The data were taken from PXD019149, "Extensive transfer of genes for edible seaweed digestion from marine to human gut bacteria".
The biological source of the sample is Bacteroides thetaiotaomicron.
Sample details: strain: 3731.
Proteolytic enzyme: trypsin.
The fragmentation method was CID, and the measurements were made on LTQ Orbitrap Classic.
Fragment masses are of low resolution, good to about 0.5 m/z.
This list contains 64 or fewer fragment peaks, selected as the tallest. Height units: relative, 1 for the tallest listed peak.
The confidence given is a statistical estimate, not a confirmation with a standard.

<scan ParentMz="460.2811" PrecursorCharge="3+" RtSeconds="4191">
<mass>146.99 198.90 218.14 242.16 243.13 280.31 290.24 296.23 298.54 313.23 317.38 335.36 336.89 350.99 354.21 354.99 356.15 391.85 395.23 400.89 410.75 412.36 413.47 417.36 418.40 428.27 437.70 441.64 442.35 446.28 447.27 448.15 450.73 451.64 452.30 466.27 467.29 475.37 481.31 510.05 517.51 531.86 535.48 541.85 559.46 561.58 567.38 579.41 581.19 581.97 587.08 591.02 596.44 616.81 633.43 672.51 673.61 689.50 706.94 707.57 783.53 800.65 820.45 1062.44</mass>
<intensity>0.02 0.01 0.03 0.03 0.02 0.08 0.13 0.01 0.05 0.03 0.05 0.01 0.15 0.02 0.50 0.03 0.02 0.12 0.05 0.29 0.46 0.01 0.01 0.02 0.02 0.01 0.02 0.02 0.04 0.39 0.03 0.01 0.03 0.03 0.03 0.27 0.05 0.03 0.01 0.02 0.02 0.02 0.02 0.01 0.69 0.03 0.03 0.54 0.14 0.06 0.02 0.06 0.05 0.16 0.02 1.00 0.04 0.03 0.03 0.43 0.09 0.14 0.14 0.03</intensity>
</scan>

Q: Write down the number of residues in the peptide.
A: Residue count: 13.

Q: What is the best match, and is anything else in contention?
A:
  TPPVAIQLLEVAK 99%

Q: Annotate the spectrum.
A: 218.14: y2, 280.31: y5²⁺, 290.24: b6²⁺, 317.38: y3, 336.89: y6²⁺, 354.21: b7²⁺, 391.85: y7-H2O²⁺, 395.23: b4, 400.89: y7²⁺, 410.75: b8²⁺, 446.28: y4, 447.27: y4 isotope, 466.27: b5, 467.29: b5 isotope, 531.86: b10²⁺, 559.46: y5, 579.41: b6, 581.19: b11²⁺, 591.02: y11²⁺, 616.81: b12²⁺, 672.51: y6, 673.61: y6 isotope, 689.50: b7-H2O, 707.57: b7, 783.53: y7-NH3, 800.65: y7, 820.45: b8

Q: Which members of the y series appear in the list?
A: y2, y3, y4, y5, y6, y7 and y11.

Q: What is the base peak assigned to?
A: The peak at m/z 672.51 is assigned to y6, which represents the last 6 residues (LLEVAK), charge 1+.

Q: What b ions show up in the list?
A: b4, b5, b6, b7, b8, b10, b11 and b12.

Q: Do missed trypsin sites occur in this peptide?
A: There are none.